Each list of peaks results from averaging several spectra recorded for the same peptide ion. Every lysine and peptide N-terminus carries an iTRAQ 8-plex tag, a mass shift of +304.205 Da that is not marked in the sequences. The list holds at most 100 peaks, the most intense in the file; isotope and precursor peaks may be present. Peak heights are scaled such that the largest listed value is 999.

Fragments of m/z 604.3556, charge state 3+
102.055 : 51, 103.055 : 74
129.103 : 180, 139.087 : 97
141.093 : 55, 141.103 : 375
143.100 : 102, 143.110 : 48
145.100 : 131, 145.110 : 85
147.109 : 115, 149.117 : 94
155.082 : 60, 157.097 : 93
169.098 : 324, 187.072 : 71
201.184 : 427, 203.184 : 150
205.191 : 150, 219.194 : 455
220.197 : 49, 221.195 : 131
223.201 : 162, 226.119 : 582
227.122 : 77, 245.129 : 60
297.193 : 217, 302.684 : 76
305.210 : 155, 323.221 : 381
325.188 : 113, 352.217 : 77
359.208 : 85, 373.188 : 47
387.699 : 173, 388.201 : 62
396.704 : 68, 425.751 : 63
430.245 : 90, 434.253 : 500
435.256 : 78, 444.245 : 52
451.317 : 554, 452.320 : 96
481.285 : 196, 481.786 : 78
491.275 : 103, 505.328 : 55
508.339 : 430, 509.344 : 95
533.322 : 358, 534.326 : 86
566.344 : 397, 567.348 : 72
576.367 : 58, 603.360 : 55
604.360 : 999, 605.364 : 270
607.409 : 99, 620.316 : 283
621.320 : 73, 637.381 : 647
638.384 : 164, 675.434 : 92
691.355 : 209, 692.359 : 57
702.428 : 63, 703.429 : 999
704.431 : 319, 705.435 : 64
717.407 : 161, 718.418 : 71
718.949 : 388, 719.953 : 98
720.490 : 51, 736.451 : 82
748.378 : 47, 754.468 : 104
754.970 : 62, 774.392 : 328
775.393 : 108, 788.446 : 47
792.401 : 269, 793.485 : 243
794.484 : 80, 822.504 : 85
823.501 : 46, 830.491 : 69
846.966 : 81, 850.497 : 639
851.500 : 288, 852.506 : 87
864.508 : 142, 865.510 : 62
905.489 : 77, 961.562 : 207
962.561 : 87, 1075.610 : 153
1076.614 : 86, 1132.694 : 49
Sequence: EVAVFPAGVADK
How sure: 0.99
Not ruled out: n/a
Mods: only the fixed ones
Chemical formula: C69[13C]14H135N19[15N]2O23
Calculated monoisotopic mass: 1810.0450 Da
Bond coverage: 9 of 11
Protein match: Glycine dehydrogenase (decarboxylating) (gcvP, P33195)
Location: 918-929
Species: Escherichia coli
Assignments: 102.06 = imm. E | 226.12 = internal-PAG | 227.12 = internal-PAG isotope | 305.21 = whole tag | 325.19 = internal-PAGV | 373.19 = internal-FPAG | 434.25 = b1+ | 435.26 = b1+ isotope | 451.32 = y1+ | 452.32 = y1+ isotope | 481.29 = y7++ | 481.79 = y7++ isotope | 505.33 = a2+ | 533.32 = b2+ | 534.33 = b2+ isotope | 566.34 = y2+ | 567.35 = y2+ isotope | 576.37 = a3+ | 604.36 = prec+++ | 637.38 = y3+ | 638.38 = y3+ isotope | 675.43 = a4+ | 703.43 = b4+ | 704.43 = b4+ isotope | 705.44 = b4+ 2nd isotope | 736.45 = y4+ | 822.50 = a5+ | 823.50 = a5+ isotope | 850.50 = b5+ | 851.50 = b5+ isotope | 852.51 = b5+ 2nd isotope | 864.51 = y6+ | 865.51 = y6+ isotope | 961.56 = y7+ | 962.56 = y7+ isotope | 1075.61 = b8+ | 1076.61 = b8+ isotope

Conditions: Sample: Escherichia coli. The data were collected using HCD fragmentation.